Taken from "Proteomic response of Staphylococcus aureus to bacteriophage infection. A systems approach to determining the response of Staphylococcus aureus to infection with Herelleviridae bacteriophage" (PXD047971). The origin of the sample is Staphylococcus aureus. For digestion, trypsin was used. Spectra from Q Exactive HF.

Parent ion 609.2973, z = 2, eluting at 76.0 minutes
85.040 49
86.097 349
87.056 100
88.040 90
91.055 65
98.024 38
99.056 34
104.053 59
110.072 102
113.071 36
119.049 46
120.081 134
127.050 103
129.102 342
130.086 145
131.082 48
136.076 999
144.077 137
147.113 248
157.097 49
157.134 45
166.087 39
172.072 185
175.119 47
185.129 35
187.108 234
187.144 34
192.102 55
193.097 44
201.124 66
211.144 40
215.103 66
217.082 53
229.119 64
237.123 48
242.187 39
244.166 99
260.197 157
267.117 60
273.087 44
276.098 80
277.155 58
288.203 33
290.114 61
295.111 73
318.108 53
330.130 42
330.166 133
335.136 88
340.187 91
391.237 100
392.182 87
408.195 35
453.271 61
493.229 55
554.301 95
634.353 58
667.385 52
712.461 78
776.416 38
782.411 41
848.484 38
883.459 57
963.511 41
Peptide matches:
#1 NGYTDIYMLK (99%)
Calculated mass: 1216.5798 Da
Backbone bonds with an ion: 8 of 9
Stretches of unproven order: N1-G2
Interpreted peaks:
86.097  imm. L/I
87.056  a(1)+
88.040  imm. D
104.053  imm. M
129.102  y(1)-H2O+
130.086  y(1)-NH3+
136.076  imm. Y
144.077  a(2)+
147.113  y(1)+
172.072  b(2)+
201.124  int. DI-CO
217.082  int. TD
229.119  int. DI
242.187  y(2)-H2O+
260.197  y(2)+
267.117  int. YM-CO
277.155  int. IY
295.111  int. YM
318.108  b(3)-NH3+
330.166  int. TDI
335.136  b(3)+
391.237  y(3)+
392.182  int. DIY
408.195  int. IYM
493.229  int. YTDI
554.301  y(4)+
667.385  y(5)+
782.411  y(6)+
883.459  y(7)+